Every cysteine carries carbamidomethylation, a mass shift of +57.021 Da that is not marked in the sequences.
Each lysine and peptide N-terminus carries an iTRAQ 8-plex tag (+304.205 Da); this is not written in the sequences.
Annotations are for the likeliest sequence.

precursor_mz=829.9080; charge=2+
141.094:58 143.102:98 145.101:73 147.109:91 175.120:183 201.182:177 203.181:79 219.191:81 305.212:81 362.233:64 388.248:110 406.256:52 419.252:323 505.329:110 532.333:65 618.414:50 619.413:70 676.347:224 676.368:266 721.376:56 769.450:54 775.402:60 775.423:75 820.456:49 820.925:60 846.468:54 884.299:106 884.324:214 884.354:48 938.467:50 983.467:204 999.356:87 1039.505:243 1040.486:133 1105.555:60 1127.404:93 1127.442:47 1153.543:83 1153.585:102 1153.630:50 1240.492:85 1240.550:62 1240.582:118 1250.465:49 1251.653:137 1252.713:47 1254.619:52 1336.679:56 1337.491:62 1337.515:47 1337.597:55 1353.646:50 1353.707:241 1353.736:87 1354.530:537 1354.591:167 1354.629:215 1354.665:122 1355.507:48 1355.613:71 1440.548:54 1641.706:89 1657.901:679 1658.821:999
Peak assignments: 175.12 [y1] | 305.21 [tag ion] | 419.25 [b1] | 676.37 [y5] | 721.38 [b4] | 820.93 [precursor-H2O^2+] | 938.47 [y7] | 983.47 [b6] | 1153.54 [y9] | 1240.58 [b8] | 1658.82 [precursor]
Sequence: NSSQFDWALMR (99%)
PTMs: only the fixed ones
Elemental formula: C66[13C]7H111N20[15N]O21S
Calculated monoisotopic mass: 1657.8189 Da
Error: -10.5 ppm
Share of listed intensity explained: 29%
Bond coverage: 6 of 10
Source protein: Leucine-rich PPR motif-containing protein, mitochondrial (Lrpprc, Q6PB66)
Taxon: Mus musculus

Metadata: Sample species: Mus musculus. Proteins were digested with trypsin. Spectra from TripleTOF 5600.